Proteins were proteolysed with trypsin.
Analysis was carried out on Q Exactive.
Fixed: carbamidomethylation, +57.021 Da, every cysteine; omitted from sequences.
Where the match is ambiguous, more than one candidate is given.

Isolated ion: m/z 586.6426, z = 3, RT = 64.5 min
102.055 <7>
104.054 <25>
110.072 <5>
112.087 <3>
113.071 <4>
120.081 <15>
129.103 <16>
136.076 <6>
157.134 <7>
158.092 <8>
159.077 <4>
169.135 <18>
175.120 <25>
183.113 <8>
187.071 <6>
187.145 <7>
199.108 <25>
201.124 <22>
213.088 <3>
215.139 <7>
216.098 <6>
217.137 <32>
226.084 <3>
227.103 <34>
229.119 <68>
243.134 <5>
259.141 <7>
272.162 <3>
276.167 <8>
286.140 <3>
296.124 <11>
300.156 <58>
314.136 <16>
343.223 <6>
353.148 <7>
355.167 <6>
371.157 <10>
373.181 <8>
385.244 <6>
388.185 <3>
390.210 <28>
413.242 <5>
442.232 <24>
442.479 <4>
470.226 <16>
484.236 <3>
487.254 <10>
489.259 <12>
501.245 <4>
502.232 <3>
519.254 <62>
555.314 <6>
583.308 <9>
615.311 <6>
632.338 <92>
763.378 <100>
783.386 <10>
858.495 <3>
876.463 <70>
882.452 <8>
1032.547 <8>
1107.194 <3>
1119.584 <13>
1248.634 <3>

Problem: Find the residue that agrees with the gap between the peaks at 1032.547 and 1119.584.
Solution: The interval measures 87.037 and matches serine (S), residue mass 87.032.

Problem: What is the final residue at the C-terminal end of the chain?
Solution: Arginine, i.e. R.

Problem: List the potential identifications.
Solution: IDALPESGVLMLENTR (almost certain, 99%)

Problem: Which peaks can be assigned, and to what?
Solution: 102.055 Imm-E, 104.054 Imm-M, 112.087 Imm-R-NH3, 158.092 y1-NH3, 159.077 internal-DA-CO, 175.120 y1, 187.071 internal-DA, 199.108 internal-PE-CO, 201.124 a2, 215.139 internal-LE-CO, 216.098 internal-NT, 227.103 internal-PE, 229.119 b2, 243.134 internal-LE, 259.141 y2-NH3, 272.162 a3, 276.167 y2, 296.124 internal-PES-H2O, 300.156 b3, 314.136 internal-PES, 371.157 internal-PESG, 373.181 y3-NH3, 385.244 a4, 390.210 y3, 413.242 b4, 470.226 internal-PESGV, 501.245 y4-H2O, 502.232 y4-NH3, 519.254 y4, 583.308 internal-PESGVL, 615.311 y5-NH3, 632.338 y5, 763.378 y6, 783.386 b8, 876.463 y7, 882.452 b9, 1032.547 y9, 1119.584 y10, 1248.634 y11

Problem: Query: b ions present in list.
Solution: b2, b3, b4, b8 and b9.

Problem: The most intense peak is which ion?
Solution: Ion y6 is the peak at m/z 763.378: the last 6 residues (MLENTR), charge 1+.

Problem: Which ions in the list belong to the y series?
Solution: y1, y2, y3, y4, y5, y6, y7, y9, y10 and y11.